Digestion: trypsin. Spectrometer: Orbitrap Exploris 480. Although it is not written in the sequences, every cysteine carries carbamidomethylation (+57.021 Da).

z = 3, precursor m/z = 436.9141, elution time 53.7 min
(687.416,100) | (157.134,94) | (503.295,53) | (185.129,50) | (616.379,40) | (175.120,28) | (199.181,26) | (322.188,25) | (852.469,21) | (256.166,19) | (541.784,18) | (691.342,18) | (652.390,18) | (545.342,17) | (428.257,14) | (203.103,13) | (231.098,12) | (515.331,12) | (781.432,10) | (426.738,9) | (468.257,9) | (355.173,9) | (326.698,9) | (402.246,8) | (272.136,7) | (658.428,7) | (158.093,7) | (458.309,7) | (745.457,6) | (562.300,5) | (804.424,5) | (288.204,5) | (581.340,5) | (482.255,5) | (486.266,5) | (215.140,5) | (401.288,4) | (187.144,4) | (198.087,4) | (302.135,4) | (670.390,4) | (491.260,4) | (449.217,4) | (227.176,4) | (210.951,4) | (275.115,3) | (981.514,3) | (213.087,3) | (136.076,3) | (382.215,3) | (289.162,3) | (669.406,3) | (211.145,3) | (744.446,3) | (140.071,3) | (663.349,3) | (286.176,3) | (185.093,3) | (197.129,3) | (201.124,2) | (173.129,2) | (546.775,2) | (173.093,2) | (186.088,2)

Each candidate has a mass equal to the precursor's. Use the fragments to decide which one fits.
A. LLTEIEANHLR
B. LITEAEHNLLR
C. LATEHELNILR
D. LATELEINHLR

Which one? B, LITEAEHNLLR.

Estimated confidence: 99%
Fragment matches:
y1-NH3	158.093
y1	175.120
a2	199.181
b2	227.176
y2	288.204
int TEA	302.135
y5^2+	326.698
y6-H2O^2+	382.215
y3	401.288
y7^2+	426.738
y8-H2O^2+	482.255
y8^2+	491.260
y4	515.331
y9^2+	541.784
y5	652.390
y6	781.432
y7	852.469
y8	981.514